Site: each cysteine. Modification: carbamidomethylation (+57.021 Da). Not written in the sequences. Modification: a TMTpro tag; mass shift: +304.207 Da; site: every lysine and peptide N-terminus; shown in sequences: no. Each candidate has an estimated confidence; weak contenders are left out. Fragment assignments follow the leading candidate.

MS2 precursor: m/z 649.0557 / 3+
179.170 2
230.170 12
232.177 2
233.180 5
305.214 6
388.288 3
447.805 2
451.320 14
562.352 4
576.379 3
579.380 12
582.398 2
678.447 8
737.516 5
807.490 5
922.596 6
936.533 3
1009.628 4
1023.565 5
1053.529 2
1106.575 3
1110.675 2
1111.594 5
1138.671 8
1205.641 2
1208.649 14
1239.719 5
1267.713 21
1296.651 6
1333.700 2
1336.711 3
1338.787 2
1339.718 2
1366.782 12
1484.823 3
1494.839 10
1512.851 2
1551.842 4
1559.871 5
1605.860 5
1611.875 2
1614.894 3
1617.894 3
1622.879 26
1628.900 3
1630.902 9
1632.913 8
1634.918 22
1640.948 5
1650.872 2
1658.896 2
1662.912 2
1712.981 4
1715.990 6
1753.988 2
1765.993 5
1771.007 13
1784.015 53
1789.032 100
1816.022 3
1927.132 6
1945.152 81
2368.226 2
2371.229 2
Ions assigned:
451.32	y1
579.38	y2
678.45	y3
807.49	y4
936.53	y5
1023.57	y6
1208.65	y8
737.52	b1
922.60	b3
1009.63	b4
1138.67	b5
1267.71	b6
1366.78	b7
1494.84	b8
562.35	y2-NH3
1110.68	a5
1239.72	a6
1338.79	a7
1945.15	precursor
305.21	whole tag
Best hit: KGQSEEVQK [99%]
Mods: only the fixed ones; Chemical formula: C66[13C]21H148N16[15N]6O26; Monoisotopic mass: 1944.1462 Da; Error: -0.5 ppm; Intensity explained: 38%; Bonds covered: 7 of 8; Residues whose order the peaks leave open: G2-Q3

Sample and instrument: The sample was obtained from Python bivittatus. Sample details: material: heart ventricle tissue; mixed: pooled feeding timepoints (TMT multiplex). The digestion used trypsin. Acquisition was done on Q Exactive HF-X. Note that fragments of known charge are reported as if singly charged.